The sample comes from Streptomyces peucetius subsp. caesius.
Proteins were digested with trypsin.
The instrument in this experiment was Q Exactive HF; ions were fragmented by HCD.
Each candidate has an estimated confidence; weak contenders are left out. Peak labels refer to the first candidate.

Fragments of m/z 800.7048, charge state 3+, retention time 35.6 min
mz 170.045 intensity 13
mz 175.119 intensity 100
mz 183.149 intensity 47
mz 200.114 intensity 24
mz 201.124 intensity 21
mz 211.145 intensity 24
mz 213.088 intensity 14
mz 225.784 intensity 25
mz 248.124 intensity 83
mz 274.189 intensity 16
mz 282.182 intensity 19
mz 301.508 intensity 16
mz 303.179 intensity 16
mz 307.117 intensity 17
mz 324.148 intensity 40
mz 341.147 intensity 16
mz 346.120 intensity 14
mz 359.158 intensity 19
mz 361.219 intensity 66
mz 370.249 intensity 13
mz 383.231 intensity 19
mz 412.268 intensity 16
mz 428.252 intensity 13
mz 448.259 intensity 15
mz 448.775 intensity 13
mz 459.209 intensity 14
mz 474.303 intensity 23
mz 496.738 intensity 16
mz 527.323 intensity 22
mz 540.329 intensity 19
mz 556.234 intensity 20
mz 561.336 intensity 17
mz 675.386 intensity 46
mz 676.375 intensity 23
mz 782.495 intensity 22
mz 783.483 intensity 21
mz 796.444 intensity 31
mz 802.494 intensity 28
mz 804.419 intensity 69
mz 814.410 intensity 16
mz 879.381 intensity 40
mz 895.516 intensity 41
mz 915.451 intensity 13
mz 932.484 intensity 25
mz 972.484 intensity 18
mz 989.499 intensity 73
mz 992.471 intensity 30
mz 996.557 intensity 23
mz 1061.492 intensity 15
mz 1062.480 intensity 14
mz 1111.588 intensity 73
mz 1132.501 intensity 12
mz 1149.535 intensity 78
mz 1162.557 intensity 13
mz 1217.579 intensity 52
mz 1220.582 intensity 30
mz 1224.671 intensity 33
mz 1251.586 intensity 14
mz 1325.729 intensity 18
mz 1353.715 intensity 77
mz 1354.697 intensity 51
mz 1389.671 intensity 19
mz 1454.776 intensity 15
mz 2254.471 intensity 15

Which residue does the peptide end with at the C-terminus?
Residue: arginine (R).

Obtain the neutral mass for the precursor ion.
2399.093 Da, the result of (m/z minus 1.00728) times 3.

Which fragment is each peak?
{"y1 +R": 175.119, "y2 +V": 274.189, "y3 +S": 361.219, "y4 +I": 474.303, "y5 +S": 561.336, "y6 +N": 675.386, "y7 +E": 804.419, "y8 +Q": 932.484, "y9 +G": 989.499, "y10 +C[Carbamidomethyl]": 1149.535, "y11 +A": 1220.582, "b2 +WH": 324.148, "b7": 879.381, "b8 +L": 992.471, "b8^2+": 496.738, "b11 +STA": 1251.586, "y8-NH3": 915.451, "y9-NH3": 972.484, "y10-NH3": 1132.501, "b9-H2O": 1061.492, "b9-NH3": 1062.480, "int LS": 201.124, "int C[Carbamidomethyl]GQ": 346.120}

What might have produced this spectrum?
WHPQNTDLSTAC[Carbamidomethyl]GQENSISVR - secure, 99%